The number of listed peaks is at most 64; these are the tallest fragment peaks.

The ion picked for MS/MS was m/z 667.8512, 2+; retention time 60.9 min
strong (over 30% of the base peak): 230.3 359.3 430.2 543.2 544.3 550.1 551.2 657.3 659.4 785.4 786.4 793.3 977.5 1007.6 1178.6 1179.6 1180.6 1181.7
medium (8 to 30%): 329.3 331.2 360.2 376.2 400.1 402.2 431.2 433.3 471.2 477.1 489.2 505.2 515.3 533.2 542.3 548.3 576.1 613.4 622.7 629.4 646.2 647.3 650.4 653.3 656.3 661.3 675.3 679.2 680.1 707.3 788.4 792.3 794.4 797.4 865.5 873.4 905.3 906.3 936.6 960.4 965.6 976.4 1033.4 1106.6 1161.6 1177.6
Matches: {"(tmt)-EAILESC(cam)QR": "secure, 99%"}
Modified residues: a TMT 6/10/11-plex tag on the N-terminus and carbamidomethylation on C7
Formula: C52[13C]4H96N15[15N]O19S
Mass error: +1.2 ppm
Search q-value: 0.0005
Protein: Queuosine 5'-phosphate N-glycosylase/hydrolase (PAPYR_9233, A0ABQ8U8V3)
Species: Paratrimastix pyriformis
Residues the ladder does not order: S6-R9
Peaks accounted for:
* 331.2 = a(1)+
* 359.3 = b(1)+
* 360.2 = b(1)+ iso1
* 402.2 = a(2)+
* 430.2 = b(2)+
* 515.3 = a(3)+
* 543.2 = b(3)+
* 550.1 = y(4)+
* 656.3 = b(4)+
* 679.2 = y(5)+
* 785.4 = b(5)+
* 792.3 = y(6)+
* 905.3 = y(7)+
* 976.4 = y(8)+

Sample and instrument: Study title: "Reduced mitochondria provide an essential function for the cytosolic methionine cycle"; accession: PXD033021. Source organism: Paratrimastix pyriformis. Sample details: material: cells; tmt channels: differential centrifugation subcellular fractions (LOPIT). The digest was prepared with trypsin. The fragmentation method was CID, and the measurements were made on Orbitrap Fusion. Fragments were measured at unit resolution, so match them within 0.5 m/z.